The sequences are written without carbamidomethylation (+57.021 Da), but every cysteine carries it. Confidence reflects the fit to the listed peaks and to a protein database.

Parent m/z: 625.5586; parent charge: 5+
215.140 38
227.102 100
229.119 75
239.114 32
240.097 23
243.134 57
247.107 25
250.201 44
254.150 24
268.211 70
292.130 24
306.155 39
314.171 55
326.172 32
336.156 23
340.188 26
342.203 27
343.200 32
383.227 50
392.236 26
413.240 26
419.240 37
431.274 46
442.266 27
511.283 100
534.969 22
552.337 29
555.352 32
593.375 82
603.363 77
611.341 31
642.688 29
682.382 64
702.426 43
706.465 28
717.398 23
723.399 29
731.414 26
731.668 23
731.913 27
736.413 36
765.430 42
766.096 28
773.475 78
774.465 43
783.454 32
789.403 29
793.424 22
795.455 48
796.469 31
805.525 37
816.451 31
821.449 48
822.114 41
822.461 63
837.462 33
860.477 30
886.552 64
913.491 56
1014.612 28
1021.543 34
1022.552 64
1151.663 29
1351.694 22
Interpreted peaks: 268.211 y2, 431.274 y3, 603.363 y5, 702.426 y6, 773.475 y7, 886.552 y8, 1014.612 y9, 1151.663 y10, 837.462 y14++, 1022.552 y17++, 765.430 y19+++, 821.449 y21+++, 314.171 b3, 413.240 b4, 250.201 y2-H2O, 343.200 y6-NH3++, 306.155 int(PAH), 336.156 int(TAY), 342.203 int(LEV), 419.240 int(PAHI), 442.266 int(K[+8.0142]PAH)
Leading candidate: ALEVIK[+8.0142]PAHILQEK[+8.0142]EEQHQLAVTAYLK[+8.0142]
ID confidence: very high
Mods: a heavy SILAC label on K6, a heavy SILAC label on K14 and a heavy SILAC label on K27 | Monoisotopic mass: 3122.7554 Da | Precursor mass error: +0.4 ppm | Protein match: Eukaryotic translation initiation factor 3 subunit A (EIF3A, Q14152) | Taxon: Homo sapiens

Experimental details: Taxon: Homo sapiens. The sample: strain: HEK293; material: cells; extract: streptavidin pulldown; silac mix: light naive cells vs heavy SBP-tagged eIF4A1-expressing cells. The peptides result from digestion with trypsin. The instrument in this experiment was Q Exactive.